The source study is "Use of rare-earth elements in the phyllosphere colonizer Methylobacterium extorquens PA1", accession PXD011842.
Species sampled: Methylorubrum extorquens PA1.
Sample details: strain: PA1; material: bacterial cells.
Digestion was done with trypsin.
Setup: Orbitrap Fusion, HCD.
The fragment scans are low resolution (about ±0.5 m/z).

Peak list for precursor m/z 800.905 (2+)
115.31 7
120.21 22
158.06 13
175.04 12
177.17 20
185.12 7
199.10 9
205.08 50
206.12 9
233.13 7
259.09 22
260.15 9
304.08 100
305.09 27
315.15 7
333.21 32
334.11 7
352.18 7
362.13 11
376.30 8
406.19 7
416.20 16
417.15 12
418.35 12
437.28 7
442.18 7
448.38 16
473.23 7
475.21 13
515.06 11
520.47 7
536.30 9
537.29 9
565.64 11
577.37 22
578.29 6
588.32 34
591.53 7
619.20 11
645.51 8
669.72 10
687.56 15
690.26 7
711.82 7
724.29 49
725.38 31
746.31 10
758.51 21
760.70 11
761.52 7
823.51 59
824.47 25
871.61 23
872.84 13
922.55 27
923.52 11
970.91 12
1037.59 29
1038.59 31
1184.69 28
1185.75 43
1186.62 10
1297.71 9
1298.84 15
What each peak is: {"immonium F": 120.21, "y1": 175.04, "a2": 177.17, "b2": 205.08, "b3": 304.08, "y3-H2O": 315.15, "y3": 333.21, "y4": 448.38, "a5": 536.30, "y5": 577.37, "y5 isotope": 578.29, "y6": 724.29, "y7": 823.51, "y7 isotope": 824.47, "y8": 922.55, "y8 isotope": 923.52, "y9": 1037.59, "y10": 1184.69, "y11": 1297.71}
Ranked matches:
  GFVLFDVVFEDGTR: 0.99
Modifications: none
Elemental formula: C75H109N17O22
Share of listed intensity explained: 48%
Bonds covered: 11 of 13
Taxon: Methylorubrum extorquens
Neutral mass: 1599.795 Da
Order not shown by the fragments: G1-F2, G12-T13